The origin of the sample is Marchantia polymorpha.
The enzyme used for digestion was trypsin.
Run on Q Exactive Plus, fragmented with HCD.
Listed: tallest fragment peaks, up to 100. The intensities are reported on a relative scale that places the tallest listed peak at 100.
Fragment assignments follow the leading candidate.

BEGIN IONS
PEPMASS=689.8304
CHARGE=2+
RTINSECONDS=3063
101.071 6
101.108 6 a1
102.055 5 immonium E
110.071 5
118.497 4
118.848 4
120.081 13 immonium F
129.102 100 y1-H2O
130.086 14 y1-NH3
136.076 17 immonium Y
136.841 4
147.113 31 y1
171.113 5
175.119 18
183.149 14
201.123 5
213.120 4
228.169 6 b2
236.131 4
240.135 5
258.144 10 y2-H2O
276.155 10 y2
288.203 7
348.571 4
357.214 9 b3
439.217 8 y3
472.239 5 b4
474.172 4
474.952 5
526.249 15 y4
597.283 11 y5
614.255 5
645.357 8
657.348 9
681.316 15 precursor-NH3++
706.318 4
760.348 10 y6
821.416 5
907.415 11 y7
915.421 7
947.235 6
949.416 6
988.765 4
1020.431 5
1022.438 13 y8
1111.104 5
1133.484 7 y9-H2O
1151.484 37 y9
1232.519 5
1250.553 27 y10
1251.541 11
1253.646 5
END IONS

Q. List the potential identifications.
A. KVEDFYASYEK, probability 0.99